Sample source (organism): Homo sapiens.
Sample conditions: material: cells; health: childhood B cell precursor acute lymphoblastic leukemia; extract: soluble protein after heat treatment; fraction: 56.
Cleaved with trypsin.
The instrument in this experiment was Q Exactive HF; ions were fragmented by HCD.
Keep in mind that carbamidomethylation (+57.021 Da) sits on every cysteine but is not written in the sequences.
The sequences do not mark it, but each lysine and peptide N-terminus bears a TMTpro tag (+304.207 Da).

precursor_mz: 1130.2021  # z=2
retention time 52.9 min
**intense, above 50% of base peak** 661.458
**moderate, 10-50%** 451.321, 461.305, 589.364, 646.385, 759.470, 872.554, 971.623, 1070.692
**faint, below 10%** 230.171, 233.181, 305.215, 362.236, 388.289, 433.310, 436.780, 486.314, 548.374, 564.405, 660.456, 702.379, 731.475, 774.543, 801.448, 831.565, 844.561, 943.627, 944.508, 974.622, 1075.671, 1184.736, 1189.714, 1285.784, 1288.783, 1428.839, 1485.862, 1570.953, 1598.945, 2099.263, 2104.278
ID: GVQGIIVVNTE(me)GIPIK
Confidence: 0.90
Formula: C91[13C]14H181N21[15N]4O28
Theoretical neutral mass: 2258.3859 Da
Matched intensity: 90%
Bond coverage: 15 of 15
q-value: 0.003
Protein: Dynein light chain roadblock-type 1 (DYNLRB1, Q9NP97)
Location: 16-31
Protein's organism: Homo sapiens
Stretches of unproven order: none
Fragment assignments:
* 451.321 = y1
* 564.405 = y2
* 661.458 = y3
* 774.543 = y4
* 831.565 = y5
* 974.622 = y6
* 1075.671 = y7
* 1189.714 = y8
* 1288.783 = y9
* 362.236 = b1
* 461.305 = b2
* 589.364 = b3
* 646.385 = b4
* 759.470 = b5
* 872.554 = b6
* 971.623 = b7
* 1070.692 = b8
* 1184.736 = b9
* 1285.784 = b10
* 1428.839 = b11
* 1485.862 = b12
* 1598.945 = b13
* 433.310 = a2
* 731.475 = a5
* 844.561 = a6
* 943.627 = a7
* 1570.953 = a13
* 305.215 = intact tag